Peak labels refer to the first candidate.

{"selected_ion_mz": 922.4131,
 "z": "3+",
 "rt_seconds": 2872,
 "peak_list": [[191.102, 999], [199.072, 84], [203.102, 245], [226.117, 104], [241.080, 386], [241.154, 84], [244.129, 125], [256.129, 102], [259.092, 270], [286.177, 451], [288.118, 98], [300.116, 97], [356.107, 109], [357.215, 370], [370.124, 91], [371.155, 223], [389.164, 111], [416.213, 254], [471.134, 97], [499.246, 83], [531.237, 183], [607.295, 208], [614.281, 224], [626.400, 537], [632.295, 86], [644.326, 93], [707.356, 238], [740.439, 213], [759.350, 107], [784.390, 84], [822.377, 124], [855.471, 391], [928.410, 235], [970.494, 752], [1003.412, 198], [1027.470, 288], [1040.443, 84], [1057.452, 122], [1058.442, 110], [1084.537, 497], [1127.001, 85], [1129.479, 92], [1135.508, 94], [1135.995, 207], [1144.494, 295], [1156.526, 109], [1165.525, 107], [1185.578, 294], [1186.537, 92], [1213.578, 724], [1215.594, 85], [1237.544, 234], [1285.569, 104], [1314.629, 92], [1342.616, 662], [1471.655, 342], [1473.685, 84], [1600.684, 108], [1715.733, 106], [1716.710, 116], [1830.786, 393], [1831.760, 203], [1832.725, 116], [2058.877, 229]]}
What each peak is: 191.10 y2 +TA; 707.36 y7; 822.38 y8 +D; 1165.53 y11 +DDL; 286.18 b3 +SVV; 357.22 b4 +A; 626.40 b6 +LR; 740.44 b8 +GG; 855.47 b9 +D; 970.49 b10 +D; 1084.54 b11 +N; 1213.58 b12 +E; 607.30 b12 2+; 1342.62 b13 +E; 1471.66 b14 +E; 1600.68 b15 +E; 1715.73 b16 +D; 1830.79 b17 +D; 2058.88 b19 +LD; 1144.49 b21 2+ +KT; 1237.54 b23 2+ +AD; 389.16 y4-H2O; 1135.51 b21-H2O 2+; 1136.00 b21-NH3 2+; 1185.58 a12; 1314.63 a13; 203.10 internal TT; 241.08 internal EE-H2O; 244.13 internal DK; 259.09 internal EE; 288.12 internal TAD; 416.21 internal DKTA
Rank 1: SVVALRGGDDNEEEEDDLDKTADTTA
Confidence: 0.99
Calculated monoisotopic mass: 2764.2159 Da; Share of listed intensity explained: 72%; Bonds covered: 18 of 25; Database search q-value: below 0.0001; Source protein: Myosin motor domain-containing protein (DPMN_026642, A0A9D4RDQ0); Protein positions: 1831-1856; Organism: Dreissena polymorpha

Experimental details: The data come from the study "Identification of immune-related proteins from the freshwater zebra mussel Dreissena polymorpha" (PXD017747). The sample material stems from Dreissena polymorpha. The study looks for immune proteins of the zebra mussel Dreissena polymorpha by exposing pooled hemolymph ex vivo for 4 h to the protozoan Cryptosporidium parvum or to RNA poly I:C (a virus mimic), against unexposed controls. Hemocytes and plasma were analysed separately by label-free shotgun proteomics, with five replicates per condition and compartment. Proteins were subjected to digestion with trypsin. Spectra were acquired on Q Exactive HF.